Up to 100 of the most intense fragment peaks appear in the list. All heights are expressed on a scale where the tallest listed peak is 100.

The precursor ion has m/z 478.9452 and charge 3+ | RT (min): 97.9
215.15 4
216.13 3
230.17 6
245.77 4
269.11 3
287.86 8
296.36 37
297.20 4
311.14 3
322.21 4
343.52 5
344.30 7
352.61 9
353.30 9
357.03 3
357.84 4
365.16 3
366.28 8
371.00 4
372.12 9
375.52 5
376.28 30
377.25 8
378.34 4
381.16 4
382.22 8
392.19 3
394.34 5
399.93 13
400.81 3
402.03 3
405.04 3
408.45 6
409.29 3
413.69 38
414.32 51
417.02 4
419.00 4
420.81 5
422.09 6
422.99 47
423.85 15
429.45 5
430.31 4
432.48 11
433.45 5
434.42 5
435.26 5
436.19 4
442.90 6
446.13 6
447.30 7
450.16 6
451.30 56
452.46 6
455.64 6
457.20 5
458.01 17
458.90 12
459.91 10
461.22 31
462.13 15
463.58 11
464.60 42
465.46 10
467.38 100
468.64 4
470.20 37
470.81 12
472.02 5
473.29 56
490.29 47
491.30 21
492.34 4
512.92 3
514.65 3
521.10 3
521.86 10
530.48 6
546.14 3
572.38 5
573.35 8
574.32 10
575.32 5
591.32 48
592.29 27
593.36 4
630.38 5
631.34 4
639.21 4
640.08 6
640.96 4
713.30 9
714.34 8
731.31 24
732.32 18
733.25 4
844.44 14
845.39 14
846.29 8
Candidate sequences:
#1 [TMT6plex]-DDLGTITNK[TMT6plex], 0.99
PTMs: a TMT 6/10/11-plex tag on the N-terminus and a TMT 6/10/11-plex tag on K9 | Monoisotopic mass: 1433.8132 Da | Error: +0.4 ppm | Intensity explained: 28% | Bond coverage: 5 of 8 | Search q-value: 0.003 | Protein match: Dystonin (Dst, Q91ZU6) | Position in protein: 1120-1128 | Organism: Mus musculus | Measured neutral mass: 1433.814 Da | Stretches of unproven order: D1-G4
Matched peaks:
* 376.28 = y1
* 490.29 = y2
* 591.32 = y3
* 296.36 = y3^2+
* 352.61 = y4^2+
* 630.38 = b4
* 731.31 = b5
* 366.28 = b5^2+
* 844.44 = b6
* 422.99 = b6^2+
* 574.32 = y3-NH3
* 713.30 = b5-H2O
* 413.69 = b6-H2O^2+
* 377.25 = y1 isotope
* 575.32 = y3-NH3 isotope

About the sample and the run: Taxonomy: Mus musculus. Enzymatic digestion was performed using trypsin. Tandem mass spectra were obtained on Orbitrap Fusion Lumos by means of CID fragmentation. Low-resolution MS/MS; allow 0.5 m/z on fragment masses.